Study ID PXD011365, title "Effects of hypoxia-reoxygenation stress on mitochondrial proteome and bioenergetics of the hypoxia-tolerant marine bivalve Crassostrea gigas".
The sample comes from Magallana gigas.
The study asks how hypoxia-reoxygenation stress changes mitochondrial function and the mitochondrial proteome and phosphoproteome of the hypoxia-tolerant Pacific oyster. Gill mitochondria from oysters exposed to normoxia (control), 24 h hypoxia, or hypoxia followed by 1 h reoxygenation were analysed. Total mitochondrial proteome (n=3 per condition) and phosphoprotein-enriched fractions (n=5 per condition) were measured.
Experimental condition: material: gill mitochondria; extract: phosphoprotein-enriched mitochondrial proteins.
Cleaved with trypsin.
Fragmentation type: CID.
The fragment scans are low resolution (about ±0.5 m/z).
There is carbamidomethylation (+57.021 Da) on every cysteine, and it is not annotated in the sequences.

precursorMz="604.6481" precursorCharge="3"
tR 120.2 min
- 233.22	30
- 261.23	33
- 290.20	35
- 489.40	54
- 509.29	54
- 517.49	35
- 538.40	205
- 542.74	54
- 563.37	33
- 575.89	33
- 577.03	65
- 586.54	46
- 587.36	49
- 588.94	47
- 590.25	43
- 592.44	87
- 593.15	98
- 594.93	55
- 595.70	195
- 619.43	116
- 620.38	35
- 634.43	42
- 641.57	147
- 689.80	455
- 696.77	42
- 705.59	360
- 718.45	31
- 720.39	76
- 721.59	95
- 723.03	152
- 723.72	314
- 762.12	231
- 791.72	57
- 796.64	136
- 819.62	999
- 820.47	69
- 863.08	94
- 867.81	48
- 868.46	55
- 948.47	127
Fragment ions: 290.20: b3, 509.29: y4, 577.03: y10++, 619.43: y5-H2O, 641.57: y11++, 705.59: y12++, 762.12: y13++, 819.62: y14++, 863.08: y15++
Possible identities:
1) SSDLQEFAALLQPHQK (high, 90%)
Chemical formula: C80H126N22O26 | Calculated monoisotopic mass: 1810.9214 Da | Precursor error: +0.6 ppm | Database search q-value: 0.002 | Residues whose order the peaks leave open: F7-Q12, P13-K16